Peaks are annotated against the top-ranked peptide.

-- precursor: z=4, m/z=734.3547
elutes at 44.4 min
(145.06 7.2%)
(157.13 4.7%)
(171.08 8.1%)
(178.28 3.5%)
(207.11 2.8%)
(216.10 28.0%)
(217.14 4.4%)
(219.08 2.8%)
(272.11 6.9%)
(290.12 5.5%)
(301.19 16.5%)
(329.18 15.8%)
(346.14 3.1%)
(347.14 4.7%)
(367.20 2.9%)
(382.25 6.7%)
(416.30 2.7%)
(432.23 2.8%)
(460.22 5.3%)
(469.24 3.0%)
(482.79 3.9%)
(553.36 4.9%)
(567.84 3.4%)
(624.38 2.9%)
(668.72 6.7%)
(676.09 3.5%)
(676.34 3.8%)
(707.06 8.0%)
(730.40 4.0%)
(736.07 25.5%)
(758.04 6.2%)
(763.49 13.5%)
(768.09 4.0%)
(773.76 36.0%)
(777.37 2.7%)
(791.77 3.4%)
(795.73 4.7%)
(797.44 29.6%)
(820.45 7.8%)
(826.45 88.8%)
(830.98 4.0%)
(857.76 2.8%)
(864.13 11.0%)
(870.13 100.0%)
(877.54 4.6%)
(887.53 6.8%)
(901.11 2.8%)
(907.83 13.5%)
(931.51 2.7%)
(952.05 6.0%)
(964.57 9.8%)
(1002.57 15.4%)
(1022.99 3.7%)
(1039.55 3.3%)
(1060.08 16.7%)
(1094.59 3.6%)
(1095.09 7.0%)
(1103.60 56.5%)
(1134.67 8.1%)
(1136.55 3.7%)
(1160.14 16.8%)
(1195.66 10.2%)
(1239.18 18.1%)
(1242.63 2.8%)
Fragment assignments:
mz,ion
777.37,y8
1022.99,y19++
1136.55,y21++
758.04,y21+++
795.73,y22+++
857.76,y23+++
346.14,b3-H2O
207.11,a2
Putative peptide: FSEWLNIENSERTGLPFHVDNSASGK, 60%
Probable co-eluting peptide: SGAIMSALSDTEIQREIGISNPLHRLK, charge 4, m/z 734.89; its peaks: b2 145.06, b3 216.10, b4 329.18, y3 416.30, b5 460.22, y4 553.36, y6 763.49, y7 877.54, y8 964.57, y10 1134.67

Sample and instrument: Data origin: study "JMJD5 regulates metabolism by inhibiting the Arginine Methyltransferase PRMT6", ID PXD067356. The study covers Homo sapiens and Mus musculus. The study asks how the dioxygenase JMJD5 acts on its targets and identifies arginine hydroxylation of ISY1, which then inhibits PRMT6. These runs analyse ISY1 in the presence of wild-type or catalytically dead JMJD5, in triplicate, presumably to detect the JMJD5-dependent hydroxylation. Conditions of this sample: genotype: JMJD5 wild type. Protein cleavage by trypsin. Run on Orbitrap Fusion Lumos, fragmented with HCD.